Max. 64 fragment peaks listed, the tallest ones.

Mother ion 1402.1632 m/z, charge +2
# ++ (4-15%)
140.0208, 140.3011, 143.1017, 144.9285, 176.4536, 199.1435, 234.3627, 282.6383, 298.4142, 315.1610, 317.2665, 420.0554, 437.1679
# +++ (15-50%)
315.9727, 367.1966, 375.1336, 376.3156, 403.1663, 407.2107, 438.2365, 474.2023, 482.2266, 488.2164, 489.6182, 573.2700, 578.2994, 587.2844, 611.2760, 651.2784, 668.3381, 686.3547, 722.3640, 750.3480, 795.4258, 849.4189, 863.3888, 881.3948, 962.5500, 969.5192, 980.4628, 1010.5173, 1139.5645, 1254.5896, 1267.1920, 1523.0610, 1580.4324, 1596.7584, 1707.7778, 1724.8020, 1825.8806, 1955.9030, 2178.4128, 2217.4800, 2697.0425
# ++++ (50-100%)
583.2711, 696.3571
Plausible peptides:
1. VVGDMALYMVQNDLDEQSVITDGYK 99%
Chemical formula: C121H191N29O43S2 | Monoisotopic mass: 2802.3092 Da | Bond coverage: 15 of 24 | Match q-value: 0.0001 | Source protein: Pyruvate carboxylase (pycA, A0A0H3JRU9) | Protein's organism: Staphylococcus aureus
Fragment assignments: 696.3571 y6; 583.2711 y5; 849.4189 b8; 1596.7584 y14; 367.1966 y3; 1724.8020 y15; 686.3547 b7; 980.4628 b9; 1707.7778 y15-NH3; 1010.5173 y9; 573.2700 b6; 795.4258 y7; 1254.5896 y11; 668.3381 b7-H2O; 482.2266 y4; 1139.5645 y10; 403.1663 int. VGDM; 375.1336 int. GDMA; 437.1679 int. TDGY; 199.1435 b2

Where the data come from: The sample material stems from Staphylococcus aureus. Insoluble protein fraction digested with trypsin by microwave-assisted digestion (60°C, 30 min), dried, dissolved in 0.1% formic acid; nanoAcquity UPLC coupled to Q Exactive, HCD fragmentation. Conditions of this sample: extract: insoluble protein fraction, trypsin digest. Cleaved with trypsin. MS used: Q Exactive.